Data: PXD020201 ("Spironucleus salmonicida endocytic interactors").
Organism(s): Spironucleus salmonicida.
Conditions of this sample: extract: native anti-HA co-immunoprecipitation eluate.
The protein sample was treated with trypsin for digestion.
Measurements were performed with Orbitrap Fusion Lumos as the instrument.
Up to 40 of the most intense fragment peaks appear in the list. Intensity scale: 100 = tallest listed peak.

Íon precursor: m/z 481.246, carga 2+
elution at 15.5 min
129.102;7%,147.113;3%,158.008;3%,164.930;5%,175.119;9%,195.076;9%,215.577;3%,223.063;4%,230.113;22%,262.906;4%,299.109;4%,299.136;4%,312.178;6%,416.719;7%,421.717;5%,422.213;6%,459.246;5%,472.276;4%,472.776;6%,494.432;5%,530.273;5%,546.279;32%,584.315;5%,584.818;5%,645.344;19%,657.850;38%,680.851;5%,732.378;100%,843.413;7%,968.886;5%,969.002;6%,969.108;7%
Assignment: TQSVSFHR
How sure: near certain, 99%
Modifications: none | Chemical formula: C41H64N14O13 | Calculated mass: 960.4777 Da | Intensity explained: 60% | Cleavages seen: 6 of 7 | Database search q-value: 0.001 | From protein: GTP-binding nuclear protein (SS50377_15860, V6LIF4) | Residues: 128-135 | Species: Spironucleus salmonicida | Residues the ladder does not order: T1-Q2
Explained peaks: 175.119 (y1) | 230.113 (b2) | 299.136 (b3-H2O) | 312.178 (y2) | 421.717 (y7-H2O++) | 422.213 (y7-NH3++) | 459.246 (y3) | 546.279 (y4) | 645.344 (y5) | 732.378 (y6) | 843.413 (y7-NH3)